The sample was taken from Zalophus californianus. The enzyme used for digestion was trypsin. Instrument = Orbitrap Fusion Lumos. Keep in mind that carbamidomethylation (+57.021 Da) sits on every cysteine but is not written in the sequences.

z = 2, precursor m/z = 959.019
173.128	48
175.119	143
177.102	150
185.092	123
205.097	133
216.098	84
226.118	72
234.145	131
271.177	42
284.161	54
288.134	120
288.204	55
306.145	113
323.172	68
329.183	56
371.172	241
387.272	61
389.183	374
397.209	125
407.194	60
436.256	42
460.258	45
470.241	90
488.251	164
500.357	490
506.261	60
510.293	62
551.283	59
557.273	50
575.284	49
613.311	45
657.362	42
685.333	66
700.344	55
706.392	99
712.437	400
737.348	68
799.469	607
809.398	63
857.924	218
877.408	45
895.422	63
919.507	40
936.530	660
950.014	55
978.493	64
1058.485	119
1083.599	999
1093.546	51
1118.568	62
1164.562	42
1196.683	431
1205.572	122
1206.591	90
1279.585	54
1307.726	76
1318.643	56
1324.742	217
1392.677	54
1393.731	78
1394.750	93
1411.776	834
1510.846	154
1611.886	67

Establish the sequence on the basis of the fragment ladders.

The 2+ precursor ion, m/z 959.019, has neutral mass 1916.023 Da.

y series from the C-terminal end, starting value H2O + H+ (19.018):
y1 175.119: +156.101 = R
y2 288.204: +113.085 = L/I
y3 387.272: +99.068 = V
y4 500.357: +113.085 = L/I
y6 712.437: +212.080 = perhaps D + P (order unknown)
y7 799.469: +87.032 = S
y8 936.530: +137.061 = H
y9 1083.599: +147.069 = F
y10 1196.683: +113.084 = L/I
y11 1324.742: +128.059 = Q
y12 1411.776: +87.034 = S
y13 1510.846: +99.070 = V
y14 1611.886: +101.040 = T
Spacing between the final y ion and MH+: 305.14 = an open gap

b ions in order from the N-terminus, measured from a proton (1.007):
b2 205.097: +204.090 = perhaps F + G (order unknown)
b3 306.145: +101.048 = T
b4 407.194: +101.049 = T
b5 506.261: +99.067 = V
b ion 1118.568: +612.307 = an open gap

That gives {204.090}TTVSQLFHS{212.080}LVLR; these steps do not settle the rest. Mass does not tell L from I, so L stands for either.

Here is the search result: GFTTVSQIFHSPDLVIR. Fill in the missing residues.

204.090: GF, 204.090 by calculation
212.080: PD, 212.080 by calculation
Whole peptide: calculated 1916.016 Da, measured 1916.023.

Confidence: 99%
What each peak is:
175.12,y1
177.10,a2
185.09,int. SP
205.10,b2
216.10,int. SQ
271.18,y2-NH3
288.13,b3-H2O
288.20,y2
306.15,b3
329.18,int. SQI
387.27,y3
389.18,b4-H2O
407.19,b4
460.26,y8-NH3^2
488.25,b5-H2O
500.36,y4
506.26,b5
575.28,b6-H2O
700.34,b13-H2O^2
706.39,y12^2
712.44,y6
799.47,y7
919.51,y8-NH3
936.53,y8
950.01,parent-H2O^2
1083.60,y9
1118.57,b10
1196.68,y10
1307.73,y11-NH3
1324.74,y11
1394.75,y12-NH3
1411.78,y12
1510.85,y13
1611.89,y14